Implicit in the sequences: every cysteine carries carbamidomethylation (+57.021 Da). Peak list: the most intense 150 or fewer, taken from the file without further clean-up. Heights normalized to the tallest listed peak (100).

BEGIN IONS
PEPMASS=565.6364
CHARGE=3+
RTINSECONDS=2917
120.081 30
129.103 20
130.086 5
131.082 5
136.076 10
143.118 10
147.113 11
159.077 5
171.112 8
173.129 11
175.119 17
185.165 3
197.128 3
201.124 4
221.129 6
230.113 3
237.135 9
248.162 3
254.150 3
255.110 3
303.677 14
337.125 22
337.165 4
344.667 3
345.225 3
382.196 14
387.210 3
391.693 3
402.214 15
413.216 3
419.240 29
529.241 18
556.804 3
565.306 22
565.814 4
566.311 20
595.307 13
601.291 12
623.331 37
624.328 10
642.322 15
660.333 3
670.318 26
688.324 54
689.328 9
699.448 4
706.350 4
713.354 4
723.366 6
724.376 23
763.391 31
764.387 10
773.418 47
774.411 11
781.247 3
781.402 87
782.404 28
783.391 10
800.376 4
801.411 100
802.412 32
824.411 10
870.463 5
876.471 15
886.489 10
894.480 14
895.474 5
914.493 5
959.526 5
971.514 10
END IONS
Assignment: DRLSESLIGTGFPFR
P(correct): 99%
PTMs: none | Formula: C76H119N21O23 | Precursor mass error: +5.1 ppm | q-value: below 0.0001 | Precursor neutral mass: 1693.887 Da | Residues the ladder does not order: D1-E5, G11-F12, P13-F14
Annotated peaks: 175.12 -> y_1; 419.24 -> y_3; 623.33 -> y_5; 724.38 -> y_6; 781.40 -> y_7; 894.48 -> y_8; 601.29 -> b_5; 688.32 -> b_6; 344.67 -> b_6^2+; 801.41 -> b_7; 914.49 -> b_8; 971.51 -> b_9; 402.21 -> y_3-NH3; 763.39 -> y_7-H2O; 382.20 -> y_7-H2O^2+; 876.47 -> y_8-H2O; 255.11 -> b_2-NH3; 670.32 -> b_6-H2O; 783.39 -> b_7-H2O; 660.33 -> a_6; 773.42 -> a_7; 131.08 -> int. GT-CO; 143.12 -> int. IG-CO; 159.08 -> int. GT; 171.11 -> int. IG; 173.13 -> int. LS-CO; 201.12 -> int. LS; 120.08 -> imm(F); 624.33 -> y_5 isotope; 689.33 -> b_6 isotope; 764.39 -> y_7-H2O isotope; 782.40 -> y_7 isotope; 802.41 -> b_7 isotope

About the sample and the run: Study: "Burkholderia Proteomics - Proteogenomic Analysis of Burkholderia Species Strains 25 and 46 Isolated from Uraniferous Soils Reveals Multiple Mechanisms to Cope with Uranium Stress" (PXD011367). The specimen is from Burkholderia sp. H5.7(2011). Conditions of this sample: strain: SRS-46; genome: SAMN08567954; material: cells; treatment: uranyl nitrate; dose: 1000 µM uranium; time: 1 day; medium: 4 M medium with 0.04% yeast extract. Digestion was done with trypsin. Data acquired on Q Exactive.